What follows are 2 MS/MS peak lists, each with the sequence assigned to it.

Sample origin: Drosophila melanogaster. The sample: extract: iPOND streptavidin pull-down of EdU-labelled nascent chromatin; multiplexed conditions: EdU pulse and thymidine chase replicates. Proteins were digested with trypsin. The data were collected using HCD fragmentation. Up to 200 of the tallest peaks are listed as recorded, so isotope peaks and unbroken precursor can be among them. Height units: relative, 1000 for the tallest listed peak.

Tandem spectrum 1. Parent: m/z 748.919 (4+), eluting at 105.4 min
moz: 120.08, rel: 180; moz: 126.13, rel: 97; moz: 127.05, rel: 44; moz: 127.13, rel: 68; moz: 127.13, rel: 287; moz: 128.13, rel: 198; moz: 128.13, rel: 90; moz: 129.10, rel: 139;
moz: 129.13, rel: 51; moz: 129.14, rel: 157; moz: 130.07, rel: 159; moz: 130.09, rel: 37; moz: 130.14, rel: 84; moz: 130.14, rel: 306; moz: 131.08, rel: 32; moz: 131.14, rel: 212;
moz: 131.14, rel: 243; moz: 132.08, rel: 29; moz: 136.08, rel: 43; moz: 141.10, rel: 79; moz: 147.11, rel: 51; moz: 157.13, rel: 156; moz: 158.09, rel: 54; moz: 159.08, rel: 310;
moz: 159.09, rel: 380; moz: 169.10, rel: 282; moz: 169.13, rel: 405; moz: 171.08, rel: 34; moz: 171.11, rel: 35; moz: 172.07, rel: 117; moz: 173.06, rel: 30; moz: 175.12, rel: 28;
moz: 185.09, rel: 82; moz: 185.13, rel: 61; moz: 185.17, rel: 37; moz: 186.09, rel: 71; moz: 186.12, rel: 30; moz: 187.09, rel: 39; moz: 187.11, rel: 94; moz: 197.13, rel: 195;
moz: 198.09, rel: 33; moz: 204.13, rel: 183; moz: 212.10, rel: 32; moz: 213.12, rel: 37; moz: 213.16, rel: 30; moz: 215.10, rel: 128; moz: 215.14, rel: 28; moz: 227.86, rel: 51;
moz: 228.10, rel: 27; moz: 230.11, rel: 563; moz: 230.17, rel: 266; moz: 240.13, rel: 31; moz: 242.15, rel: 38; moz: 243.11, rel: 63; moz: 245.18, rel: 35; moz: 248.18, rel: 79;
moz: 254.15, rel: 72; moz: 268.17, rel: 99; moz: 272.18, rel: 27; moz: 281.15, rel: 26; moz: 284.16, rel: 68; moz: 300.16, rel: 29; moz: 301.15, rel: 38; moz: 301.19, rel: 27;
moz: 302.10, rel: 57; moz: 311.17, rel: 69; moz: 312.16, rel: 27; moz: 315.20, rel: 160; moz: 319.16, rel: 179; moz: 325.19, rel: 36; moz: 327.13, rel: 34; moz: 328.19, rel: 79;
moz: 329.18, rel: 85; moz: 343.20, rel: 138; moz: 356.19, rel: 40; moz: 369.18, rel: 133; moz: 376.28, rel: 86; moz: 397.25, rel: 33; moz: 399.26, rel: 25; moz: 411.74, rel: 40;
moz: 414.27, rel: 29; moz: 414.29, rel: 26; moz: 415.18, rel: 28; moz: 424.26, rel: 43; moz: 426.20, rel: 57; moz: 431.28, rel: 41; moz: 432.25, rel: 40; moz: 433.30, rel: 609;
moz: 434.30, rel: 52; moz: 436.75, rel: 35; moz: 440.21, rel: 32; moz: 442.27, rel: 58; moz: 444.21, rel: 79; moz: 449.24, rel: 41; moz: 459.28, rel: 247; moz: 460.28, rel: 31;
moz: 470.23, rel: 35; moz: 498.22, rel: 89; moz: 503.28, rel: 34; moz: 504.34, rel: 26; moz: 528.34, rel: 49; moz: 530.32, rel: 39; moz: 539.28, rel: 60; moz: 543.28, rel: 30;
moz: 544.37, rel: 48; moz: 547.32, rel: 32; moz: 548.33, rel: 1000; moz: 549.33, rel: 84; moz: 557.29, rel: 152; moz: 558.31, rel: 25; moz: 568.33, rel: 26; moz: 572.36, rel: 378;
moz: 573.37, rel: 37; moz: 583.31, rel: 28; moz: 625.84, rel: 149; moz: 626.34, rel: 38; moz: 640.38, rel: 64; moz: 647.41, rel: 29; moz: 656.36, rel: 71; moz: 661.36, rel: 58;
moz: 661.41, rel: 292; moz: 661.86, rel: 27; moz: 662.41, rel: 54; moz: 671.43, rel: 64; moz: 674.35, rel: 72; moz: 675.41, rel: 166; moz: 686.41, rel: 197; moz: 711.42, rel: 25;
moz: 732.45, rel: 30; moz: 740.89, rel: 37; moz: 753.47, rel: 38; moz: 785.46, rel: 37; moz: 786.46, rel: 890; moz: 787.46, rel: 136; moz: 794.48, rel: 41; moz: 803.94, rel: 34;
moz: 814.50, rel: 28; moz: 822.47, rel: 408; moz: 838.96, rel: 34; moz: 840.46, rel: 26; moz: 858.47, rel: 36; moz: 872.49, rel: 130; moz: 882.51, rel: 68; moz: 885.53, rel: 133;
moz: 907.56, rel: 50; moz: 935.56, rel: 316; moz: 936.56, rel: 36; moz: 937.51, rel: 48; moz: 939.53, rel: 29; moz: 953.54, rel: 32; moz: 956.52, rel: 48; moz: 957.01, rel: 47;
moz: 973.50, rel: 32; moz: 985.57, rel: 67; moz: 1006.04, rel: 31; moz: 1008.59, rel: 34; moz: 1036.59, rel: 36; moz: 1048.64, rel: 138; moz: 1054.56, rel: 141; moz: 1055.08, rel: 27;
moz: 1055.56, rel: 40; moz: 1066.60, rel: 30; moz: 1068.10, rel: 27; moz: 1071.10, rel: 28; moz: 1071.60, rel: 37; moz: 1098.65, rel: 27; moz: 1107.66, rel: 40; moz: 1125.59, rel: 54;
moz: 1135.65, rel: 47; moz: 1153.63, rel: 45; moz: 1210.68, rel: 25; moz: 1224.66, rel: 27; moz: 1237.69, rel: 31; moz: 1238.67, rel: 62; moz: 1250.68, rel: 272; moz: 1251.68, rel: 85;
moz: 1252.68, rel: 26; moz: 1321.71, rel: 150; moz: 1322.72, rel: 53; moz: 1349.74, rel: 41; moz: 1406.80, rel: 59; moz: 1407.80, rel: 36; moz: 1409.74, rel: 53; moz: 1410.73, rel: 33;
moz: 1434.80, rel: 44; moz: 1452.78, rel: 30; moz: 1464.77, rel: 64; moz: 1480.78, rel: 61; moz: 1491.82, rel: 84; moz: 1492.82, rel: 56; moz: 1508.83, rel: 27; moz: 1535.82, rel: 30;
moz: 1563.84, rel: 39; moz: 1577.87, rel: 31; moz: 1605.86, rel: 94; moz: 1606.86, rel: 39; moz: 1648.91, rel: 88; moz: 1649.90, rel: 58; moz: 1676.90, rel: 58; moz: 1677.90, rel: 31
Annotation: reporter ion (126.13) | reporter ion (127.13) | reporter ion (127.13) | reporter ion (128.13) | reporter ion (128.13) | reporter ion (129.13) | reporter ion (129.14) | reporter ion (130.14) | reporter ion (130.14) | reporter ion (131.14) | reporter ion (131.14) | b2 (159.08) | b3-H2O (212.10) | b3 (230.11) | tag ion (230.17) | internal-GAI (242.15) | internal-GNA (243.11) | internal-PVG (254.15) | internal-DAL (300.16) | internal-GDE (302.10) | internal-DVP (312.16) | a4 (315.20) | b4-H2O (325.19) | internal-IVD (328.19) | b4 (343.20) | internal-ALGN (356.19) | internal-PVGD (369.18) | y1 (376.28) | a5 (414.27) | internal-GDEL (415.18) | b5-H2O (424.26) | y2 (433.30) | y2 iso1 (434.30) | b5 (442.27) | internal-PVGDE (498.22) | y3-H2O (530.32) | b6-H2O (539.28) | y3 (548.33) | y3 iso1 (549.33) | b6 (557.29) | b7 (656.36) | y4 (661.41) | y4 iso1 (662.41) | y5 (732.45) | b21-H2O 2+ (1036.59) | y19 2+ (1071.10) | y19 2+ iso1 (1071.60)
Candidates, best first:
* TGAIVDVPVGDELLGRVVDALGNAIDGK(tmt) (0.90)
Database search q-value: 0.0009
Protein's organism: Drosophila melanogaster

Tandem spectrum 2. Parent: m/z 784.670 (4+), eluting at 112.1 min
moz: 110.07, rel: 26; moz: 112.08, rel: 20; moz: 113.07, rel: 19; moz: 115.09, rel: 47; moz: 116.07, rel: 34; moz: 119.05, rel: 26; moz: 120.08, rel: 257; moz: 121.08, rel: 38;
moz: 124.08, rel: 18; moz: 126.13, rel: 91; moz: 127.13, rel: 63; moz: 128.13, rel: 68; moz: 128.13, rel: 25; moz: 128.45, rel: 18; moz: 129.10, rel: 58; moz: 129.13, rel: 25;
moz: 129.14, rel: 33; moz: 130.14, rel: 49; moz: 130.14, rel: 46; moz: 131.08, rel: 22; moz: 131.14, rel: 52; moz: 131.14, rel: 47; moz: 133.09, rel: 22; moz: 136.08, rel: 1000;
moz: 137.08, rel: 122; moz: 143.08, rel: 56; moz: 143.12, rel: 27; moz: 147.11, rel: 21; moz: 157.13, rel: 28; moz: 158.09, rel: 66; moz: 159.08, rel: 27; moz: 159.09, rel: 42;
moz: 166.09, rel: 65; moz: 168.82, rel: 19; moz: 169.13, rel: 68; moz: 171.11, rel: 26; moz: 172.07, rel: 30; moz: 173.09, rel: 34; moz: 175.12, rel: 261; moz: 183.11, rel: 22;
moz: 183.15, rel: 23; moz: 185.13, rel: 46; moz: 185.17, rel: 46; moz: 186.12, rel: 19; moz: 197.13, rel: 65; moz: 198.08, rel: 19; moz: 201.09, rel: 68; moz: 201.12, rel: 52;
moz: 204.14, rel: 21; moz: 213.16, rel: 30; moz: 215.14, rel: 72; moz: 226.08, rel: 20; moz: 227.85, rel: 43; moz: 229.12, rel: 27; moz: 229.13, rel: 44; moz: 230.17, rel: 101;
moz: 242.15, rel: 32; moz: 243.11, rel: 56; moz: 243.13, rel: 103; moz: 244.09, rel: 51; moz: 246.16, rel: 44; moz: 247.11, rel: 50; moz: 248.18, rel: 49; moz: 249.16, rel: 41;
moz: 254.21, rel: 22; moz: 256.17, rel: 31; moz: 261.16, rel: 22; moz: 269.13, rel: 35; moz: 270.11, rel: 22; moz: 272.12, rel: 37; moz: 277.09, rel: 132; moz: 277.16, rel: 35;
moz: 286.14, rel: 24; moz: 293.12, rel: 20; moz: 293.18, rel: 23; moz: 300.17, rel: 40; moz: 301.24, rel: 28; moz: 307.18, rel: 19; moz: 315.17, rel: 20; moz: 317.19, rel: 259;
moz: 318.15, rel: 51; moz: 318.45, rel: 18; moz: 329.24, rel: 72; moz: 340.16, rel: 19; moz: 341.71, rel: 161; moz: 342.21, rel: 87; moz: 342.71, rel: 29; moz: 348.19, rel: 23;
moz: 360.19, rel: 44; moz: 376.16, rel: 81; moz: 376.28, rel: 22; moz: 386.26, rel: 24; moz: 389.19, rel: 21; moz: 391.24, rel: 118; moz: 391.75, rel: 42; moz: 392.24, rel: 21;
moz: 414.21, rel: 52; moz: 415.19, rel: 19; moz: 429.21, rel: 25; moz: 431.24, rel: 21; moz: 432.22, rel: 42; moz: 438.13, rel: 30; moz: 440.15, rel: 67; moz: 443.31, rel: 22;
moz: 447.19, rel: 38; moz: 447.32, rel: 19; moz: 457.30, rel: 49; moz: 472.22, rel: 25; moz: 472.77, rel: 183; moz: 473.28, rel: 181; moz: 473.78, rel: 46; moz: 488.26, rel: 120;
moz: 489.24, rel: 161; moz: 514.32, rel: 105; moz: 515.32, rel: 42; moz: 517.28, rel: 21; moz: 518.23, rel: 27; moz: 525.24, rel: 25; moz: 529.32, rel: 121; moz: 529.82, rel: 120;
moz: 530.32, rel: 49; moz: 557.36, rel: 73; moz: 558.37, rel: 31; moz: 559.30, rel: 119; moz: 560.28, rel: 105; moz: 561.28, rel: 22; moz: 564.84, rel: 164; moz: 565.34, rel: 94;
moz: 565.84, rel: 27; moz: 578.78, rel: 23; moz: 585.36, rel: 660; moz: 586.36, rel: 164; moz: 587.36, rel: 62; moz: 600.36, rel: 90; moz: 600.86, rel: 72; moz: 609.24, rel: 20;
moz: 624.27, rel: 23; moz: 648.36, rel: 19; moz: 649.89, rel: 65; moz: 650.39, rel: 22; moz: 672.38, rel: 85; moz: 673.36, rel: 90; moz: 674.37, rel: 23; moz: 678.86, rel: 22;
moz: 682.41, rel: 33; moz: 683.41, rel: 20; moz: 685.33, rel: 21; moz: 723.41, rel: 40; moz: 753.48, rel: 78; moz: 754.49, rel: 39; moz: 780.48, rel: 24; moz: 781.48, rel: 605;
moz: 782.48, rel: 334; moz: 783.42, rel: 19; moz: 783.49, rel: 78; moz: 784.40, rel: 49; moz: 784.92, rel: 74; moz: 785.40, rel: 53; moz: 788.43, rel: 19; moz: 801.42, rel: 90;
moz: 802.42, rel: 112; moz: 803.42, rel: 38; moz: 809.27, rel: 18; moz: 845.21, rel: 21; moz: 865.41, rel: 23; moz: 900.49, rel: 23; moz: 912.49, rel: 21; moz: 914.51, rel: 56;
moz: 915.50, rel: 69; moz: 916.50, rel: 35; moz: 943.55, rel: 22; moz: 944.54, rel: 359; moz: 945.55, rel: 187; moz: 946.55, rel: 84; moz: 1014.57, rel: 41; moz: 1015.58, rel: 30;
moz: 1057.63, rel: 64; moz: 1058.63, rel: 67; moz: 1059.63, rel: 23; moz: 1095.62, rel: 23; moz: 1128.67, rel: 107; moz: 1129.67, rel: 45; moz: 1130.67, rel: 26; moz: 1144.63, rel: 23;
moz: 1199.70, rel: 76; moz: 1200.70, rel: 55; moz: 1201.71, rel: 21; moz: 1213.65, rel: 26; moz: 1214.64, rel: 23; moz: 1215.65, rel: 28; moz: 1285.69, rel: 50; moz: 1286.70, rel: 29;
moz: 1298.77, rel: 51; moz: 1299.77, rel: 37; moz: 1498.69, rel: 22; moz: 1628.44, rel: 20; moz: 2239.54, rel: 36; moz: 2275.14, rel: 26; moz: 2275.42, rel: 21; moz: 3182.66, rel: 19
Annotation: internal-AA-CO (115.09) | reporter ion (126.13) | reporter ion (127.13) | reporter ion (128.13) | reporter ion (128.13) | reporter ion (129.13) | reporter ion (129.14) | reporter ion (130.14) | reporter ion (130.14) | reporter ion (131.14) | reporter ion (131.14) | imm. Y (136.08) | imm. Y iso1 (137.08) | internal-AA (143.08) | internal-AV-CO (143.12) | internal-LA-CO (157.13) | y1-NH3 (158.09) | internal-PV-CO (169.13) | internal-AV (171.11) | internal-AE-CO (173.09) | y1 (175.12) | internal-LA (185.13) | internal-VL-CO (185.17) | internal-PV (197.13) | internal-AE (201.09) | internal-EV-CO (201.12) | internal-VL (213.16) | internal-LE-CO (215.14) | internal-EV (229.12) | y2-NH3 (229.13) | tag ion (230.17) | internal-AAV (242.15) | internal-LE (243.13) | internal-AGN(deam) (244.09) | y2 (246.16) | internal-VM(ox) (247.11) | internal-YL-CO (249.16) | internal-LAA (256.17) | internal-AAE (272.12) | internal-M(ox)E (277.09) | internal-YL (277.16) | internal-EY (293.12) | y3-NH3 (300.17) | a1 (301.24) | y3 (317.19) | internal-AVM(ox) (318.15) | b1 (329.24) | internal-YLA (348.19) | internal-PVY (360.19) | internal-VM(ox)E (376.16) | b2 (386.26) | internal-AAVM(ox) (389.19) | y4-H2O (414.21) | y4-NH3 (415.19) | y4 (432.22) | internal-M(ox)EY (440.15) | internal-AVM(ox)E (447.19) | b3 (457.30) | y5-NH3 (472.22) | internal-PVYL (473.28) | y5 (489.24) | b4 (514.32) | b4 iso1 (515.32) | a5 (557.36) | a5 iso1 (558.37) | y6 (560.28) | y6 iso1 (561.28) | b5 (585.36) | b5 iso1 (586.36) | b5 iso2 (587.36) | y7 (673.36) | b6 (682.41) | b6 iso1 (683.41) | a7 (753.48) | a7 iso1 (754.49) | b7 (781.48) | b7 iso1 (782.48) | b7 iso2 (783.49) | y9 (915.50) | y9 iso1 (916.50) | b8 (944.54) | b8 iso1 (945.55) | b8 iso2 (946.55) | y10 (1014.57) | y10 iso1 (1015.58) | b9 (1057.63) | b9 iso1 (1058.63) | b9 iso2 (1059.63) | b10 (1128.67) | b10 iso1 (1129.67) | b10 iso2 (1130.67) | b11 (1199.70) | b11 iso1 (1200.70) | b11 iso2 (1201.71) | y13 (1285.69) | y13 iso1 (1286.70) | b12 (1298.77) | b12 iso1 (1299.77)
Candidates, best first:
* (tmt)-VGAGAPVYLAAVM(ox)EYLAAEVLELAGN(deam)AAR (0.98)
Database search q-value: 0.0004